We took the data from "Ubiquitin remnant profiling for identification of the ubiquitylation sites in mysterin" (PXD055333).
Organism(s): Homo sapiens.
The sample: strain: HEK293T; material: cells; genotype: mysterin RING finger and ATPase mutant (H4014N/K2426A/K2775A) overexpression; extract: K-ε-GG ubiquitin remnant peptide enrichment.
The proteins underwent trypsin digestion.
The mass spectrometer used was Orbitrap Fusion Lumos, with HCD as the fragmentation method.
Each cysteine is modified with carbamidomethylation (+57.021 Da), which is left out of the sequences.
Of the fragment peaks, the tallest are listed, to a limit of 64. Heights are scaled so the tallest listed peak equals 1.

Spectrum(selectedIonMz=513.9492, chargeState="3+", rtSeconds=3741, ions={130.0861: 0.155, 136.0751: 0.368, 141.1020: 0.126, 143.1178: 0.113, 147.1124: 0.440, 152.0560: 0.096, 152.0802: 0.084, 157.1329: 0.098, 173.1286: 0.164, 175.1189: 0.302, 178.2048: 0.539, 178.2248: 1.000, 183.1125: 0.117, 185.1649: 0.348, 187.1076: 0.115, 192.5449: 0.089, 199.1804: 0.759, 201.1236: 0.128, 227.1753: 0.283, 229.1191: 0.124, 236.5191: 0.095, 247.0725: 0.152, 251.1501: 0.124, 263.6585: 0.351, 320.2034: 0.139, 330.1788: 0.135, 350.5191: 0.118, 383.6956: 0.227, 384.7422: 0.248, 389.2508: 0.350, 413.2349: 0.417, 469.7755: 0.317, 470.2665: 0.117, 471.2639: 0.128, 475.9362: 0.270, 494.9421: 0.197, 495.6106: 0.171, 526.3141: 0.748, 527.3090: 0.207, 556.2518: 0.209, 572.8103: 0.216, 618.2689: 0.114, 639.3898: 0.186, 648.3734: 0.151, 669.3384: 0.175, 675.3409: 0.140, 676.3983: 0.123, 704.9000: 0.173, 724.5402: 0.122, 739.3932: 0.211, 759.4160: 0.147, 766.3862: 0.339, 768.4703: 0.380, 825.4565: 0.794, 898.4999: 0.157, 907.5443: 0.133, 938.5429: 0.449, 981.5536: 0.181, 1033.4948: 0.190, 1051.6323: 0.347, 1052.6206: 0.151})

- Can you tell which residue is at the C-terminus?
  Arginine [R].

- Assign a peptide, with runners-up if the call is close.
  1. MDK(gg)LLGELHTLR | almost certain

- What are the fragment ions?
  y_1 = 175.1189 | b_2 = 247.0725 | y_4++ = 263.6585 | y_5++ = 320.2034 | y_3 = 389.2508 | y_7++ = 413.2349 | y_8++ = 469.7755 | y_11+++ = 470.2665 | y_4 = 526.3141 | y_5 = 639.3898 | y_11++ = 704.9000 | y_7 = 825.4565 | y_8 = 938.5429 | y_9 = 1051.6323